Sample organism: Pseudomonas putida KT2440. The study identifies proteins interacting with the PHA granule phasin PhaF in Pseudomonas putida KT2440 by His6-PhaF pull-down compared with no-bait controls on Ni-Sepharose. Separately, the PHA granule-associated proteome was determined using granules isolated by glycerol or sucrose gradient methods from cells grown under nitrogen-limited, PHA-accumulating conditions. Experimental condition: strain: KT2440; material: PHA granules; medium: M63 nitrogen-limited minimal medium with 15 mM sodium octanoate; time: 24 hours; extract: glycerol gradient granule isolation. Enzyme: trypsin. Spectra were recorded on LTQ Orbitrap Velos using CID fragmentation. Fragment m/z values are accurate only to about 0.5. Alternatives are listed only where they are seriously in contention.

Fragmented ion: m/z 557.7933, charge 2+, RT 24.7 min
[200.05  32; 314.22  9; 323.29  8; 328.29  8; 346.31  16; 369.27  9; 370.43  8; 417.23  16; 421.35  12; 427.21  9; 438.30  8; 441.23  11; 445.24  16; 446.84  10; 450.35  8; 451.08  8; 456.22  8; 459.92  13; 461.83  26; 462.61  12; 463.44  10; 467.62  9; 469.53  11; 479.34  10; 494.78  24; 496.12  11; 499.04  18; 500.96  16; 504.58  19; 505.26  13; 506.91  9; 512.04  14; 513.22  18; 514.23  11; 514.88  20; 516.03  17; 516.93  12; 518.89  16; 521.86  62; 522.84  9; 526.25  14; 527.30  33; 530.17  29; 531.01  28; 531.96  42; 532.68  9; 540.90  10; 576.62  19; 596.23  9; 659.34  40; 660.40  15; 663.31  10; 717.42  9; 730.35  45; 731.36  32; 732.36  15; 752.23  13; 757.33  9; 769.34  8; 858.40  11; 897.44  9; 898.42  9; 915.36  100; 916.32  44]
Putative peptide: AQGQAELAQAK, probability 0.99
Modifications: none
Calculated mass: 1113.5778 Da
Intensity explained: 35%
Bond coverage: 8 of 10
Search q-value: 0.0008
Taxon: Pseudomonas putida
Order taken from the database: A1-Q2, A10-K11
Labelled peaks: 346.31 = y3, 417.23 = y4, 530.17 = y5, 659.34 = y6, 730.35 = y7, 858.40 = y8, 915.36 = y9, 200.05 = b2, 456.22 = b5, 769.34 = b8, 897.44 = b9, 328.29 = y3-H2O, 513.22 = y5-NH3 or y10-H2O²⁺, 660.40 = y6 iso1, 916.32 = y9 iso1